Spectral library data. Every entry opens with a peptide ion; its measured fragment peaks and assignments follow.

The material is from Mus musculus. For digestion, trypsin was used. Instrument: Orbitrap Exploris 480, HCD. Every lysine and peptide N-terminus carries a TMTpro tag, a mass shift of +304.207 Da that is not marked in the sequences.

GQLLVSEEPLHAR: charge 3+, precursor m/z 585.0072
<120.081, 0.10>
<136.076, 0.08>
<156.078, 0.03>
<158.094, 0.04> [y1-NH3]
<175.120, 0.18> [y1]
<183.150, 0.04>
<189.088, 0.04> [internal SE-CO]
<192.112, 0.04> [y3++]
<209.105, 0.04> [internal HA]
<213.161, 0.03> [internal LV]
<215.140, 0.03>
<217.083, 0.06> [internal SE]
<226.610, 0.47>
<226.618, 0.06>
<230.171, 0.06>
<231.655, 0.03>
<243.135, 0.03>
<246.158, 0.07> [y2]
<248.195, 0.05>
<251.152, 0.03> [internal LH]
<288.205, 0.06>
<297.181, 0.04> [y5++]
<305.216, 0.07> [whole tag]
<315.807, 0.03>
<338.185, 0.03>
<349.092, 0.03>
<362.239, 0.08> [b1]
<366.191, 0.08> [y3-NH3]
<374.906, 0.04>
<379.265, 0.03>
<383.217, 0.04> [y3]
<388.290, 0.07>
<418.302, 0.03>
<420.243, 0.03>
<442.724, 0.03>
<451.323, 0.19>
<462.303, 0.07> [a2]
<490.298, 0.73> [b2]
<496.302, 0.04> [y4]
<509.270, 0.04>
<552.980, 0.03>
<553.316, 0.05>
<566.813, 0.03> [y10-H2O++]
<567.355, 0.03>
<575.387, 0.17> [a3]
<576.328, 0.04> [y5-NH3]
<593.355, 0.49> [y5]
<602.834, 0.04>
<603.382, 1.00> [b3]
<680.431, 0.04>
<688.471, 0.04> [a4]
<693.325, 0.04>
<704.389, 0.04> [y6-H2O]
<706.198, 0.03>
<716.466, 0.43> [b4]
<722.399, 0.16> [y6]
<815.537, 0.05> [b5]
<833.432, 0.04> [y7-H2O]
<851.442, 0.10> [y7]
<938.474, 0.48> [y8]
<1037.544, 0.25> [y9]
<1150.625, 0.05> [y10]
<1420.369, 0.03>
<1709.862, 0.03>
Est. probability: 99%

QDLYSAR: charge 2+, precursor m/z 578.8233
<136.077, 0.29> [immonium Y]
<136.080, 0.03>
<157.110, 0.03> [y1-H2O]
<158.093, 0.17> [y1-NH3]
<159.077, 0.05> [internal SA]
<174.154, 0.03>
<175.120, 0.59> [y1]
<226.609, 0.34>
<226.617, 0.08>
<229.131, 0.07> [y2-NH3]
<230.172, 0.09>
<232.179, 0.03>
<233.094, 0.03> [internal YS-H2O]
<246.158, 0.08> [y2]
<248.196, 0.03>
<249.161, 0.03> [internal LY-CO]
<251.104, 0.04> [internal YS]
<277.157, 0.03> [internal LY]
<283.629, 0.04>
<288.205, 0.03>
<305.216, 0.10> [whole tag]
<316.164, 0.15> [y3-NH3]
<333.191, 0.06> [y3]
<388.290, 0.04>
<392.184, 0.04> [internal DLY]
<392.248, 0.03>
<433.276, 0.10> [b1]
<451.323, 0.09>
<479.228, 0.04> [y4-NH3]
<496.254, 0.09> [y4]
<522.362, 0.03>
<548.304, 0.51> [b2]
<561.373, 0.06>
<562.357, 0.11>
<591.330, 0.04> [y5-H2O]
<609.339, 1.00> [y5]
<633.397, 0.03> [a3]
<661.388, 0.30> [b3]
<707.341, 0.06> [y6-NH3]
<724.367, 0.09> [y6]
<796.459, 0.05> [a4]
<824.453, 0.09> [b4]
<893.479, 0.08> [b5-H2O]
<911.487, 0.06> [b5]
<924.463, 0.03>
<925.464, 0.03>
<927.472, 0.07>
<977.482, 0.04>
<978.473, 0.16>
<981.483, 0.09>
<982.480, 0.10>
<984.492, 0.15>
<994.501, 0.26>
<995.499, 0.63>
<996.499, 0.89>
<998.565, 0.04>
<999.509, 0.43>
<999.570, 0.04>
<1000.512, 0.46>
<1001.516, 0.62>
<1002.573, 0.05>
<1024.498, 0.05>
<1026.503, 0.07>
<1030.516, 0.04>
Est. probability: 99%

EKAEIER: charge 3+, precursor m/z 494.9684
<143.119, 0.04>
<158.093, 0.13> [y1-NH3]
<175.120, 0.86> [y1]
<226.606, 0.15>
<226.614, 0.23>
<230.172, 0.07>
<232.178, 0.04>
<233.182, 0.07>
<269.126, 0.07>
<287.137, 0.07> [y2-NH3]
<304.163, 0.05> [y2]
<305.217, 0.08> [whole tag]
<380.138, 0.07>
<416.900, 0.12>
<416.937, 0.05>
<417.248, 0.17> [y3]
<433.787, 0.07> [b2++]
<451.324, 0.09>
<469.304, 0.12> [b3++]
<519.830, 0.07>
<525.322, 0.05> [y6++]
<533.827, 0.37> [b4++]
<546.291, 0.05> [y4]
<576.373, 0.05>
<589.844, 0.08>
<590.370, 0.07> [b5++]
<617.329, 0.09> [y5]
<625.860, 0.06>
<652.373, 0.05>
<652.869, 0.07>
<653.368, 0.08>
<654.891, 0.08> [b6++]
<655.875, 0.04>
<660.883, 0.19>
<661.381, 0.66>
<661.879, 1.00>
<664.387, 0.38>
<675.876, 0.04>
<676.378, 0.06>
<888.498, 0.08>
<906.508, 0.06>
<1087.580, 0.04>
<1089.577, 0.06>
<1090.574, 0.09>
<1097.598, 0.06>
<1142.599, 0.04>
<1143.587, 0.15>
<1149.604, 0.05>
<1155.623, 0.06>
<1158.618, 0.22>
<1160.613, 0.64>
<1162.613, 0.74>
<1166.634, 0.33>
<1168.633, 0.23>
<1170.637, 0.20>
<1172.654, 0.23>
<1174.651, 0.20>
<1186.608, 0.05>
<1188.606, 0.14>
<1191.612, 0.14>
<1194.628, 0.07>
<1197.630, 0.04>
<1201.644, 0.06>
<1203.646, 0.04>
Est. probability: 98%